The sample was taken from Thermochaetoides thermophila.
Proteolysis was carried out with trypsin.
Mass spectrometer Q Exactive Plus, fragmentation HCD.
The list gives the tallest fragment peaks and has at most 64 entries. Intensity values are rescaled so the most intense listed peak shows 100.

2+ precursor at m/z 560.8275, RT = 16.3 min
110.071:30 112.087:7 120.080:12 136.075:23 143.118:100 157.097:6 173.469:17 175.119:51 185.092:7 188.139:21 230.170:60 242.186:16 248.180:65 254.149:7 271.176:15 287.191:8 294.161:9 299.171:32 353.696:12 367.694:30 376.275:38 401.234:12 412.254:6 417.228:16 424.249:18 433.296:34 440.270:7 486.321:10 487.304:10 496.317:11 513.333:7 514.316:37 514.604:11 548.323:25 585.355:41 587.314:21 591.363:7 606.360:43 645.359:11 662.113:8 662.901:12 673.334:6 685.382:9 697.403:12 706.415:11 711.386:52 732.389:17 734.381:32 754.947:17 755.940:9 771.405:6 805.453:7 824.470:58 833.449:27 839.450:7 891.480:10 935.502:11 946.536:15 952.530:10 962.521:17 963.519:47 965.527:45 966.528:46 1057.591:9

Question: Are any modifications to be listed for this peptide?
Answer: Yes, the peptide is modified: a TMT 6/10/11-plex tag on the N-terminus.

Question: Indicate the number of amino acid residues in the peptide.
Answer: A total of 7 residues.

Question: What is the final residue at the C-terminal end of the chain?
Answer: Arginine, symbol R.

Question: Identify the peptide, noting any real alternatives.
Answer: [TMT6plex]-GHYFVIR (prob. 0.98)

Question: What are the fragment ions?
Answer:
110.07 Imm-H
112.09 Imm-R-NH3
120.08 Imm-F
136.08 Imm-Y
175.12 y1
230.17 whole tag
271.18 y2-NH3
287.19 b1
367.69 b4²⁺
417.23 b5²⁺
424.25 b2
587.31 b3
697.40 y5
734.38 b4
805.45 a5
833.45 b5
946.54 b6

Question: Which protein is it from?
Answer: Small ribosomal subunit protein bS6m (CTHT_0072210, G0SFU9, Chaetomium thermophilum), residues 60 to 66.

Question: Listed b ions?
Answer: b1, b2, b3, b4, b5 and b6.

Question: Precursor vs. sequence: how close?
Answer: The mass error is +1.1 ppm, as the calculated m/z is 560.8269.